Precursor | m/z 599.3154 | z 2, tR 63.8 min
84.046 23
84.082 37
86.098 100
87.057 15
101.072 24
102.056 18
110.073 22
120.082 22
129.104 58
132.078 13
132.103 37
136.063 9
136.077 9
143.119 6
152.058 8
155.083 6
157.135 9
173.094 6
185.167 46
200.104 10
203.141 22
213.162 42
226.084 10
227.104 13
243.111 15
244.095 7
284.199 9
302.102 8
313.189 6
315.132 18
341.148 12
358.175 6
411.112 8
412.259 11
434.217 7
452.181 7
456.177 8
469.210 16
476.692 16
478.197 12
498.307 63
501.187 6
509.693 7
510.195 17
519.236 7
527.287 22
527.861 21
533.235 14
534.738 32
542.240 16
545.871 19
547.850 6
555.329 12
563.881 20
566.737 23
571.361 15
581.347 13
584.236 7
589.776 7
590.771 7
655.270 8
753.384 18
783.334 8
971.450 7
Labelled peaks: 132.103 y1 +L, 203.141 y2 +A, 213.162 b2 +VL, 284.199 b3 +A, 412.259 b4 +Q, 527.287 b5 +D, 753.384 b7 +PE, 313.189 y3-18, 185.167 a2, 315.132 int AQD, 341.148 int QDP, 456.177 int DPEN, 469.210 int PENQ, 84.046 imm. E-18, 86.098 imm. L/I, 87.057 imm. N, 101.072 imm. Q, 102.056 imm. E
Top candidate: VLAQDPENQAL (confidence 99%)
Calculated monoisotopic mass: 1196.6037 Da
Bonds covered: 7 of 10
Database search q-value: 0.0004
Protein match: Ribonuclease P protein subunit p21 (RPP21, Q9H633)
Organism: Homo sapiens
Measured neutral mass: 1196.616 Da
Order not shown by the fragments: V1-L2, P6-E7, N8-Q9

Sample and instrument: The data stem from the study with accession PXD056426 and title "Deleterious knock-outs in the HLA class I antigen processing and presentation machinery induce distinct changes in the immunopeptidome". The sample material stems from Homo sapiens. The sample: strain: HAP1; material: cultured cells; extract: HLA class I immunopeptides (W6/32 immunoprecipitation). The analysis was done without digesting the sample with a protease. The measurements used Q Exactive HF as the mass spectrometer and HCD for fragmentation.